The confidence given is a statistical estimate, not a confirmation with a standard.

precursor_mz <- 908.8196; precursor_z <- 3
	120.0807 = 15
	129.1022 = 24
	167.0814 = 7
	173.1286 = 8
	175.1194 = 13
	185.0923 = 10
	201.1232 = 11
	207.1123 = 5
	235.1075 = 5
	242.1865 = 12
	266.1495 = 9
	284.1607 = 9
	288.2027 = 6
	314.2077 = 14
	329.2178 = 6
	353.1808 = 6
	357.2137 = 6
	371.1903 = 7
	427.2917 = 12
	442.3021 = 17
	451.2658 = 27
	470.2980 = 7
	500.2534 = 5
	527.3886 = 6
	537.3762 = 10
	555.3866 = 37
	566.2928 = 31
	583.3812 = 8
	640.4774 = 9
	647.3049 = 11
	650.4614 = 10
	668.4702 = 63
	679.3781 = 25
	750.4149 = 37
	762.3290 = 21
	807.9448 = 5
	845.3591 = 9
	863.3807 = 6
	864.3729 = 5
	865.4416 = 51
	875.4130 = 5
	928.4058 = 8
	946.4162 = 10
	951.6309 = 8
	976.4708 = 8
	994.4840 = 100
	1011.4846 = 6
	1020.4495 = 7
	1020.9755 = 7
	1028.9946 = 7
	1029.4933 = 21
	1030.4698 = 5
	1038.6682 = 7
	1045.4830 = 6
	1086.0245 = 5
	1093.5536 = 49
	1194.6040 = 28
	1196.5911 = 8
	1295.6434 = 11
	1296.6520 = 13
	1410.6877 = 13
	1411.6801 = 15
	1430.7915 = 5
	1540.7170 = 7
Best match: LKSIIIPSVSFEDTTVEDAIDYLR (confident)
Mods: none
Theoretical neutral mass: 2723.4269 Da
Precursor error: +3.7 ppm
Explained intensity: 78%
Stretches of unproven order: L1-K2, P7-V9, S10-E12
Peak identities:
  175.1194 y1
  288.2027 y2
  451.2658 y3
  566.2928 y4
  679.3781 y5
  750.4149 y6
  865.4416 y7
  994.4840 y8
  1093.5536 y9
  1194.6040 y10
  1295.6434 y11
  1410.6877 y12
  1028.9946 y18 2+
  242.1865 b2
  329.2178 b3
  442.3021 b4
  555.3866 b5
  668.4702 b6
  951.6309 b9
  976.4708 y8-H2O
  537.3762 b5-H2O
  650.4614 b6-H2O
  527.3886 a5
  640.4774 a6
  167.0814 int. PS-H2O
  173.1286 int. SI-CO
  185.0923 int. PS
  201.1232 int. SI
  207.1123 int. SF-CO
  235.1075 int. SF
  266.1495 int. PSV-H2O
  284.1607 int. PSV
  314.2077 int. SII
  371.1903 int. PSVS
  427.2917 int. SIII
  647.3049 int. PSVSFE
  120.0807 imm. F
  1296.6520 y11 M+1
  1411.6801 y12 M+1

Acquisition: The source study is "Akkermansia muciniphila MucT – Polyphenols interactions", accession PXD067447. Taxon: Akkermansia muciniphila ATCC BAA-835. Conditions of this sample: strain: MucT (ATCC BAA-835); material: cells; medium: basal medium; treatment: vehicle control; time: 12 h. The protease here was trypsin. MS/MS on Orbitrap Exploris 480, fragmentation by HCD.